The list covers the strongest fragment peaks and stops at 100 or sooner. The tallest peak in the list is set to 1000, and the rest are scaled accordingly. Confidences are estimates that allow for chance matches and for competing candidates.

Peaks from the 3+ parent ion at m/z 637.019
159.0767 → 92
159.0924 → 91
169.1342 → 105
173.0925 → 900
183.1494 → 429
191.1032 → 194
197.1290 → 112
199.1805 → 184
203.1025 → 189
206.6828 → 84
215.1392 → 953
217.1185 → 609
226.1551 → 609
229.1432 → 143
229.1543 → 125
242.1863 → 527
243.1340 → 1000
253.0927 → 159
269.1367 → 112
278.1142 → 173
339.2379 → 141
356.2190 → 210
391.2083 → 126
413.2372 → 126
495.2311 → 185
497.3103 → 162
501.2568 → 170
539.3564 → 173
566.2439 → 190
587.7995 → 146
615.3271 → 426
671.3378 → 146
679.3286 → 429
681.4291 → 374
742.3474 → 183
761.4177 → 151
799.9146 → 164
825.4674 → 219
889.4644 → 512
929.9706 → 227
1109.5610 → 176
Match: IEILIENHEKIFNTVP (0.90)
Elemental formula: C88H141N21O26
Calculated monoisotopic mass: 1908.0357 Da
Protein: Rho GTPase-activating protein 26 (Arhgap26, Q6ZQ82)
Residues: 557-572
Organism: Mus musculus
Measured neutral mass: 1908.035 Da
Order not shown by the fragments: I1-E2, L4-N7, H8-T14, V15-P16
Peak annotations: b2 at 243.13, y2 at 215.14, y15-H2O++ at 889.46, b7 at 825.47, b3 at 356.22, y2-H2O at 197.13

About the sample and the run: Enzyme: none (no digestion step). What were the spectra measured on? Q Exactive.